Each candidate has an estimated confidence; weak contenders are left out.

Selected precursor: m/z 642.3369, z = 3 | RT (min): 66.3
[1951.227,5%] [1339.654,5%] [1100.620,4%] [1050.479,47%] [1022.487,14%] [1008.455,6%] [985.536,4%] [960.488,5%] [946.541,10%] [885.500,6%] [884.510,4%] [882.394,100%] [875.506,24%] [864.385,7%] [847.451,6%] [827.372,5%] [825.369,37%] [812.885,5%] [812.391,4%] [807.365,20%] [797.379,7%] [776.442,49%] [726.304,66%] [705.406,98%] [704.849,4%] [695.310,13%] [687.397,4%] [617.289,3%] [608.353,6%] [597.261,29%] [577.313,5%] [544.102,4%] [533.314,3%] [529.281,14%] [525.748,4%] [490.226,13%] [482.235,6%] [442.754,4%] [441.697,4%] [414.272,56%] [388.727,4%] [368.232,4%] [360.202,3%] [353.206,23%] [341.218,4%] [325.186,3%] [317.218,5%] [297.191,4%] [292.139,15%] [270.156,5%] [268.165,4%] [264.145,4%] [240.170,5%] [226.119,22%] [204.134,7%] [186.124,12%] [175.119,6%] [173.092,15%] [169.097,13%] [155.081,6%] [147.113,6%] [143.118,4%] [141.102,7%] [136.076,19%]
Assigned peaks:
147.113 → y(1) +K
204.134 → y(2) +G
317.218 → y(3) +L
414.272 → y(4) +P
608.353 → y(6) +GH
705.406 → y(7) +P
353.206 → y(7)^2+
776.442 → y(8) +A
388.727 → y(8)^2+
875.506 → y(9) +V
946.541 → y(10) +A
1100.620 → y(12) +GP
270.156 → b(2) +(ac)-AR
482.235 → b(4) +PD
597.261 → b(5) +D
726.304 → b(6) +E
825.369 → b(7) +V
882.394 → b(8) +G
441.697 → b(8)^2+
490.226 → b(9)^2+ +P
1050.479 → b(10) +A
525.748 → b(10)^2+
186.124 → y(2)-H2O
807.365 → b(7)-H2O
864.385 → b(8)-H2O
797.379 → a(7)
1022.487 → a(10)
141.102 → int(PA-CO)
155.081 → int(GP)
169.097 → int(PA)
226.119 → int(GPA)
268.165 → int(PAV)
292.139 → int(PGH)
325.186 → int(VGPA)
Leading candidate: (ac)-ARPDDEVGPAVAPGHPLGK
Confidence: 99%
Other possibilities: none
Modified residues: acetylation on the N-terminus
Molecular formula: C84H133N25O27
Precursor mass error: +4.5 ppm
Share of listed intensity explained: 81%
Bonds covered: 15 of 18
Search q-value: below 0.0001
Organism: Mus musculus
Order taken from the database: A1-R2, P3-D4, G14-H15

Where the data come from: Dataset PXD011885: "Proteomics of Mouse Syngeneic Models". The sample was prepared from Mus musculus. Experimental condition: strain: LLCsr; tumor type: lung cancer; extract: membrane-enriched fraction. Digestion of the proteins employed trypsin. Which instrument and fragmentation? Q Exactive and HCD.